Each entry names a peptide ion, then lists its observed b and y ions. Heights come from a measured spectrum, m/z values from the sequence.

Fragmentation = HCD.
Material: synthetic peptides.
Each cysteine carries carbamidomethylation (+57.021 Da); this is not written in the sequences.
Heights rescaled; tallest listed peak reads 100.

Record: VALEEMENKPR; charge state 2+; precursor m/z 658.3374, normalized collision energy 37
{171.113, 74.9} b2
{175.119, 52.7} y1
{272.172, 63.7} y2
{284.197, 21.4} b3
{387.700, 5.7} y6++
{400.267, 14.3} y3
{413.239, 4.4} b4
{452.221, 7.7} y7++
{514.310, 44.9} y4
{516.743, 15.2} y8++
{542.282, 0.9} b5
{573.285, 17.6} y9++
{608.803, 13.2} y10++
{643.352, 44.8} y5
{774.393, 73.1} y6
{903.435, 93.7} y7
{1032.478, 100.0} y8
{1145.562, 46.4} y9
{1216.599, 18.1} y10

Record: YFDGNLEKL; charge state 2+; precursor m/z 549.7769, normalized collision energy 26
{132.102, 3.1} y1
{260.197, 12.5} y2
{311.139, 19.2} b2
{389.239, 6.8} y3
{426.166, 5.9} b3
{468.245, 2.2} y8++
{483.187, 0.5} b4
{484.230, 0.9} b8++
{502.324, 3.0} y4
{597.230, 1.1} b5
{616.366, 2.2} y5
{673.388, 17.9} y6
{710.314, 2.1} b6
{788.415, 100.0} y7
{839.357, 2.6} b7
{935.483, 36.8} y8
{967.452, 1.5} b8

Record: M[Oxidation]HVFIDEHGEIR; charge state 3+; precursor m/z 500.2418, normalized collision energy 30
{175.119, 13.3} y1
{285.102, 48.4} b2
{288.203, 46.2} y2
{306.167, 65.0} y5++
{370.688, 60.6} y6++
{384.170, 36.2} b3
{417.246, 6.1} y3
{428.201, 20.3} y7++
{474.267, 100.0} y4
{484.743, 32.5} y8++
{513.229, 5.6} b8++
{531.238, 13.1} b4
{541.740, 1.7} b9++
{558.278, 85.0} y9++
{606.261, 9.0} b10++
{607.812, 70.4} y10++
{611.326, 35.4} y5
{644.323, 8.9} b5
{676.341, 17.4} y11++
{740.369, 18.3} y6
{759.349, 26.0} b6
{855.396, 41.4} y7
{888.392, 12.5} b7
{968.480, 21.8} y8
{1115.548, 11.3} y9

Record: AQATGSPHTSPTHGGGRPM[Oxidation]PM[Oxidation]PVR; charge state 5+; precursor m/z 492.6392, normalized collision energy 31
{175.119, 11.3} y1
{200.103, 70.5} b2
{271.140, 9.3} b3
{308.168, 2.5} y5++
{371.240, 3.1} y3
{372.188, 1.9} b4
{425.202, 1.8} b13+++
{441.885, 28.9} y12+++
{507.919, 9.7} y14+++
{518.246, 12.4} b11++
{536.773, 2.4} y9++
{536.929, 9.0} y15+++
{565.284, 13.0} y10++
{568.770, 3.4} b12++
{570.612, 23.5} y16+++
{593.795, 100.0} y11++
{615.328, 3.9} y5
{616.298, 21.5} y17+++
{637.300, 5.7} b13++
{648.649, 45.7} y18+++
{662.324, 15.8} y12++
{696.667, 28.9} y20+++
{730.349, 9.6} y21+++
{761.374, 11.1} y14++
{762.364, 3.7} y6
{804.890, 8.1} y15++
{855.414, 10.0} y16++
{938.433, 3.4} b10

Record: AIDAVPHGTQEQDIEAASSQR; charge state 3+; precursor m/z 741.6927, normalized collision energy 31
{175.119, 9.9} y1
{185.128, 34.1} b2
{300.155, 33.1} b3
{303.178, 3.7} y2
{371.193, 30.6} b4
{390.210, 9.3} y3
{470.261, 9.4} b5
{477.242, 36.9} y4
{548.279, 46.3} y5
{619.316, 74.0} y6
{681.818, 5.6} b13++
{704.373, 1.4} b7
{748.358, 100.0} y7
{828.882, 13.0} y15++
{861.442, 25.6} y8
{862.442, 12.6} b9
{877.409, 65.5} y16++
{926.943, 7.0} y17++
{962.461, 6.3} y18++
{976.469, 29.3} y9
{990.500, 5.4} b10
{1019.975, 35.4} y19++
{1104.528, 8.7} y10
{1119.543, 8.3} b11
{1233.571, 5.5} y11
{1247.601, 3.6} b12
{1361.629, 1.9} y12
{1362.628, 23.2} b13
{1462.677, 1.5} y13
{1475.713, 1.6} b14
{1519.698, 11.1} y14

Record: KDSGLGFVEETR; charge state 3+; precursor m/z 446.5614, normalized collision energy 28
{166.084, 0.1} b3++
{175.119, 8.7} y1
{203.108, 0.2} y3++
{244.129, 4.5} b2
{267.630, 1.2} y4++
{276.167, 25.7} y2
{279.648, 1.1} b6++
{317.164, 12.8} y5++
{331.161, 0.7} b3
{353.182, 1.8} b7++
{388.183, 5.7} b4
{390.698, 1.6} y6++
{402.716, 0.4} b8++
{405.209, 31.8} y3
{419.209, 0.3} y7++
{467.237, 0.1} b9++
{475.751, 0.5} y8++
{501.267, 7.1} b5
{504.261, 0.1} y9++
{534.252, 100.0} y4
{558.288, 39.4} b6
{605.291, 0.2} y11++
{633.320, 33.9} y5
{705.357, 44.7} b7
{780.389, 1.8} y6
{804.425, 5.0} b8
{837.410, 1.7} y7
{933.468, 0.6} b9

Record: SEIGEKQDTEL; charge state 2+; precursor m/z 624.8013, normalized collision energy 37
{132.102, 26.7} y1
{217.082, 100.0} b2
{261.145, 3.0} y2
{330.166, 6.6} b3
{362.192, 1.6} y3
{386.695, 1.6} b7++
{387.187, 4.2} b4
{516.230, 4.1} b5
{559.254, 2.9} b10++
{605.278, 3.5} y5
{644.325, 2.5} b6
{733.373, 10.5} y6
{772.384, 15.1} b7
{862.415, 3.0} y7
{887.411, 10.8} b8
{919.437, 19.3} y8
{988.458, 5.3} b9
{1032.521, 9.3} y9
{1117.501, 2.7} b10

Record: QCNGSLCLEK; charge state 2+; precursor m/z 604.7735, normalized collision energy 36
{147.113, 87.5} y1
{276.155, 60.7} y2
{289.096, 23.2} b2
{389.239, 55.3} y3
{549.270, 100.0} y4
{662.354, 55.4} y5
{749.386, 37.1} y6
{806.408, 57.2} y7
{920.451, 60.2} y8
{1080.481, 7.1} y9

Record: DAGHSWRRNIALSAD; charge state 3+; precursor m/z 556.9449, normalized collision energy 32
{134.045, 64.5} y1
{187.071, 10.9} b2
{205.082, 35.4} y2
{292.114, 3.9} y3
{597.300, 8.0} b10++
{632.818, 39.7} b11++
{644.841, 11.8} y11++
{689.360, 44.3} b12++
{703.362, 4.3} y7
{713.371, 9.9} y12++
{732.876, 100.0} b13++
{741.882, 31.4} y13++
{768.395, 57.2} b14++

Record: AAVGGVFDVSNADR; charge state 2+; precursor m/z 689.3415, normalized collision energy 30
{143.081, 14.2} b2
{175.119, 30.7} y1
{242.150, 19.6} b3
{299.171, 8.5} b4
{356.193, 24.7} b5
{361.183, 3.8} y3
{455.261, 10.0} b6
{462.215, 6.4} y8++
{475.226, 5.3} y4
{540.259, 6.1} y10++
{562.258, 30.0} y5
{618.304, 10.0} y12++
{661.326, 37.9} y6
{776.353, 45.7} y7
{923.422, 100.0} y8
{1022.490, 16.8} y9
{1079.512, 31.3} y10
{1136.533, 74.3} y11
{1235.601, 7.5} y12

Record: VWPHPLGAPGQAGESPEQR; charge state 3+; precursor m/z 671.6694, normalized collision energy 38
{175.119, 19.9} y1
{265.140, 15.8} y4++
{286.155, 33.2} b2
{303.178, 42.2} y2
{308.656, 4.0} y5++
{383.208, 1.5} b3
{432.220, 7.9} y3
{520.267, 10.6} b4
{529.273, 51.4} y4
{578.273, 5.5} y11++
{616.305, 74.5} y5
{617.319, 16.0} b5
{730.404, 3.5} b6
{745.348, 18.0} y6
{787.425, 4.6} b7
{802.369, 100.0} y7
{858.462, 41.7} b8
{873.406, 67.1} y8
{1001.465, 4.2} y9
{1012.536, 9.4} b10
{1058.486, 15.1} y10
{1140.595, 1.9} b11
{1155.539, 9.6} y11
{1283.597, 1.2} y13
{1493.734, 3.4} y15

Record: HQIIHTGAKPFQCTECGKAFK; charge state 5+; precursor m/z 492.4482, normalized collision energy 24
{147.113, 18.5} y1
{266.125, 13.9} b2
{275.671, 3.7} y5++
{294.181, 5.5} y2
{315.180, 68.4} b5++
{355.686, 24.4} y6++
{365.218, 10.2} y3
{365.703, 20.9} b6++
{379.209, 18.0} b3
{410.896, 9.1} b11+++
{429.733, 4.8} b8++
{453.582, 4.5} b12+++
{470.731, 7.0} y8++
{491.560, 13.9} y12+++
{493.780, 8.4} b9++
{506.926, 9.7} b13+++
{540.609, 12.8} b14+++
{550.335, 13.8} y5
{550.747, 23.6} y9++
{576.945, 34.0} y15+++
{583.623, 14.2} b15+++
{610.627, 100.0} y16+++
{614.776, 10.6} y10++
{629.352, 5.3} b5
{656.314, 13.0} y17+++
{710.365, 13.9} y6
{736.837, 16.0} y12++
{839.408, 4.1} y7
{940.456, 4.8} y8
{1100.486, 2.8} y9

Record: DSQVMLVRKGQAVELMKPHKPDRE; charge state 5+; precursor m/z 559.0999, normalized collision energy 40
{148.060, 62.0} y1
{203.066, 20.8} b2
{304.162, 37.3} y2
{331.125, 9.2} b3
{391.201, 25.0} y6++
{419.188, 4.9} y3
{439.728, 47.1} y7++
{503.775, 16.4} y8++
{516.241, 100.0} y4
{569.295, 10.6} y9++
{625.837, 21.9} y10++
{644.336, 47.9} y5
{657.353, 5.5} b12++
{690.359, 24.3} y11++
{706.725, 6.4} y18+++
{739.893, 6.3} y12++
{744.420, 15.9} y19+++
{781.395, 26.8} y6
{788.100, 10.9} y20+++
{878.448, 99.6} y7
{1006.543, 12.7} y8